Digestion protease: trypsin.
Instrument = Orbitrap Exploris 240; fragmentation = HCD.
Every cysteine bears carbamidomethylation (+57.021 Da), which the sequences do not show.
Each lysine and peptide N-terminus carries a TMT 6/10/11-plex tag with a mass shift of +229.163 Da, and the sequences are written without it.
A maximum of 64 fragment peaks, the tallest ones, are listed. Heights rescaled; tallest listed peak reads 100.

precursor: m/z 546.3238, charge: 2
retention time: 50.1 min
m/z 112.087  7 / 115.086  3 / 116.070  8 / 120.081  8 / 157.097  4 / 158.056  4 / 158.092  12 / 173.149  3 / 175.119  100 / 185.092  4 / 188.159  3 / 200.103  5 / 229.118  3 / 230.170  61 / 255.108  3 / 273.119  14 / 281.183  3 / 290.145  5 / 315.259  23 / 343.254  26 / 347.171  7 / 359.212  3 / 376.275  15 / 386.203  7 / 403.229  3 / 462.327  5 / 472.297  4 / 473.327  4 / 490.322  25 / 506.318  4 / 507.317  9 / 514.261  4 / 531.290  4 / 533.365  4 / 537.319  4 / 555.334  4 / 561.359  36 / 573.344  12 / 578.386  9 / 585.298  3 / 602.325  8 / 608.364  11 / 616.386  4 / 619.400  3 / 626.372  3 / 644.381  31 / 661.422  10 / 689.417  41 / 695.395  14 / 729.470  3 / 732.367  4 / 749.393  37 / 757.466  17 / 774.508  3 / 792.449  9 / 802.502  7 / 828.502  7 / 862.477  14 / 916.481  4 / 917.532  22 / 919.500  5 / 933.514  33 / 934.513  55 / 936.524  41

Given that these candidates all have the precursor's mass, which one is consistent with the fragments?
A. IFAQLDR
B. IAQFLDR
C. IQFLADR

Result: A, IFAQLDR. Count of matched b and y ions: 12 for A, 8 for B and 6 for C.

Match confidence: 99%
Labelled peaks: 112.087 = imm R-NH3, 120.081 = imm F, 158.092 = y1-NH3+, 175.119 = y1+, 200.103 = int AQ, 229.118 = int LD, 230.170 = intact tag, 273.119 = y2-NH3+, 290.145 = y2+, 315.259 = a1+, 343.254 = b1+, 347.171 = int FAQ, 386.203 = y3-NH3+, 403.229 = y3+, 462.327 = a2+, 490.322 = b2+, 514.261 = y4-NH3+, 531.290 = y4+, 533.365 = a3+, 537.319 = parent-H2O++, 561.359 = b3+, 585.298 = y5-NH3+, 602.325 = y5+, 661.422 = a4+, 689.417 = b4+, 732.367 = y6-NH3+, 749.393 = y6+, 774.508 = a5+, 802.502 = b5+, 917.532 = b6+